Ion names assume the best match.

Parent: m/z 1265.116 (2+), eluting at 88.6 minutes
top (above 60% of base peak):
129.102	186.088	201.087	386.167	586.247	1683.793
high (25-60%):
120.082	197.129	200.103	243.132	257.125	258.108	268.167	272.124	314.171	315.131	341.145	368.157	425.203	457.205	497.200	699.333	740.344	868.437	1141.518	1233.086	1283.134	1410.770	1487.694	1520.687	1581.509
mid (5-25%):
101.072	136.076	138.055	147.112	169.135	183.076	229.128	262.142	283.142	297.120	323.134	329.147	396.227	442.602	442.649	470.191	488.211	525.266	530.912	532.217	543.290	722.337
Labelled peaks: 147.112 y1 | 262.142 y2 | 425.203 y3 | 740.344 y6 | 868.437 y7 | 1141.518 y10 | 1487.694 y13 | 1683.793 y15 | 186.088 b3 | 257.125 b4 | 386.167 b5 | 457.205 b6 | 586.247 b7 | 699.333 b8 | 129.102 y1-H2O | 722.337 y6-H2O | 368.157 b5-H2O | 101.072 a2 | 229.128 a4 | 169.135 internal PV-CO | 183.076 internal AE-H2O | 197.129 internal PV | 200.103 internal AQ | 201.087 internal AE | 243.132 internal EL | 258.108 internal GAE | 268.167 internal PVA | 272.124 internal AEA | 314.171 internal AEL | 315.131 internal GGAE | 329.147 internal GAEA | 396.227 internal PVAQ | 543.290 internal PVAQF | 120.082 immonium F | 136.076 immonium Y
Top hit: AGGAEAELFPVAQFSADKLDSYDK
Posterior probability: 99%
Modified residues: none | Theoretical neutral mass: 2528.2071 Da | Share of listed intensity explained: 77% | From protein: Flavodoxin (HMPREF9195_01031, A0AA87TF87) | Residues: 28-51 | Order not fixed by the main ion series: A1-G3, P10-V11, A12-F14, S15-D17, L19-S21

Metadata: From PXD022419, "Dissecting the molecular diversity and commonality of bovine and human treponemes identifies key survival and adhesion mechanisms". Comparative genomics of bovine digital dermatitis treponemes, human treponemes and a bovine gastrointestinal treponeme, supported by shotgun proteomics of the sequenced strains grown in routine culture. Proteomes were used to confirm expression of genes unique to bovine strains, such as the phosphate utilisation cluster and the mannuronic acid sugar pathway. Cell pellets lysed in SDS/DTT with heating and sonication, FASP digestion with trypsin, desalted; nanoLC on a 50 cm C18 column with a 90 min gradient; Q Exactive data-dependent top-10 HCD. Sample conditions: organism: Treponema sp. T19; material: cell pellet. Enzyme used for proteolysis: trypsin. Data acquired on Q Exactive.